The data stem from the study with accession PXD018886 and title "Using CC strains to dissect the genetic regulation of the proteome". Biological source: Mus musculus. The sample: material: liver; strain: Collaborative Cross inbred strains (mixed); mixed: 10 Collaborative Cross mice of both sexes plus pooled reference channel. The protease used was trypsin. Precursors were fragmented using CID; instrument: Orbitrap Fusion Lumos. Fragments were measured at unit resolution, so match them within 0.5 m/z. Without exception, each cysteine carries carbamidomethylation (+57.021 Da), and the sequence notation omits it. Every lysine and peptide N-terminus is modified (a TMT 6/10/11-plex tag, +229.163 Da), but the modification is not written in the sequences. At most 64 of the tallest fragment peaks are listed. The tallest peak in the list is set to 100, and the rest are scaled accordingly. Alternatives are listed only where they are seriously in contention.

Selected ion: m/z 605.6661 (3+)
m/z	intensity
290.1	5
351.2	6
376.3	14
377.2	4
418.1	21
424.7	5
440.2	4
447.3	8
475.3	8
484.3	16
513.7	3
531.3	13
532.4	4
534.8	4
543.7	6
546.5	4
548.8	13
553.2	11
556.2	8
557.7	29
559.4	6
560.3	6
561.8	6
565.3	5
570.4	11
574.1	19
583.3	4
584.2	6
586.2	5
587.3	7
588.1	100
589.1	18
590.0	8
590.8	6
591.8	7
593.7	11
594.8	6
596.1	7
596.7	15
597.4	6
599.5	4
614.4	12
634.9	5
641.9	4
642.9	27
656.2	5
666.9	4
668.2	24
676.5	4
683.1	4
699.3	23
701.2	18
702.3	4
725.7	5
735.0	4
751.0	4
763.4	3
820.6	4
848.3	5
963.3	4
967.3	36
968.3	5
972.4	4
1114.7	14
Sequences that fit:
- PILDPSDFLGLQDR: very strong, 99%
Calculated monoisotopic mass: 1813.9777 Da
Source protein: NADPH:adrenodoxin oxidoreductase, mitochondrial (Fdxr, Q61578)
Protein's organism: Mus musculus
Measured neutral mass: 1813.976 Da
Identified fragments: y2 at 290.1; y3 at 418.1; y4 at 531.3; y5 at 588.1; y6 at 701.2; y7 at 848.3; y7^2 at 424.7; y8 at 963.3; y10^2 at 574.1; b2 at 440.2; b3 at 553.2; b4 at 668.2; b7 at 967.3; b7^2 at 484.3; b8 at 1114.7; b8^2 at 557.7; b9^2 at 614.4; b10^2 at 642.9; b11^2 at 699.3; b12^2 at 763.4; b8-H2O^2 at 548.8; y4 13C at 532.4; y5 13C at 589.1; y6 13C at 702.3; b7 13C at 968.3